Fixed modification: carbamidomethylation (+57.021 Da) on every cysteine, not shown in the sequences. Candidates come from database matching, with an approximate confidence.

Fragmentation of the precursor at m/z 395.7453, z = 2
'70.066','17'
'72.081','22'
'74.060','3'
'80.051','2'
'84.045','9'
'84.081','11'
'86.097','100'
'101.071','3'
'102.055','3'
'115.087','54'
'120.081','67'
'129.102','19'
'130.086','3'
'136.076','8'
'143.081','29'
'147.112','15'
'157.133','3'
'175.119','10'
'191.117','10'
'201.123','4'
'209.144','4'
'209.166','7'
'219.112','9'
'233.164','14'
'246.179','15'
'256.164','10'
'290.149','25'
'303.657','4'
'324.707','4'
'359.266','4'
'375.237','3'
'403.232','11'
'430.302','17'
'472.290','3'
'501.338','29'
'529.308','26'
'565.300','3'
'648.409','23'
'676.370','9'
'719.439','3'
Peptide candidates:
1. AAFAAIVK: 0.98
Elemental formula: C38H63N9O9
Monoisotopic mass: 789.4749 Da
Error: +1.5 ppm
Matched intensity: 78%
Bond coverage: 7 of 7
Neutral mass: 789.476 Da
Ions assigned:
ion	m/z
y1	147.112
y2	246.179
y3	359.266
y4	430.302
y5	501.338
y6	648.409
y6^2+	324.707
y7	719.439
b2	143.081
b3	290.149
y1-H2O	129.102
y1-NH3	130.086
a2	115.087
internal AF-CO	191.117
internal AF	219.112
internal AAI	256.164
internal FAAI	403.232
V immonium	72.081
K-NH3 immonium	84.081
L/I immonium	86.097
F immonium	120.081

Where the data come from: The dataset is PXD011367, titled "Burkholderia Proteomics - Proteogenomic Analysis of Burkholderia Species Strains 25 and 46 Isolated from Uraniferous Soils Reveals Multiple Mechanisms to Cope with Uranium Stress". The sample is from Burkholderia sp. H5.7(2011). Recorded for this sample: strain: SRS-46; genome: SAMN08567954; material: cells; treatment: untreated (no uranium); dose: 0 µM uranium; time: 1 day; medium: 4 M medium with 0.04% yeast extract. Peptides were produced with trypsin as the protease. Mass spectrometer used: Q Exactive.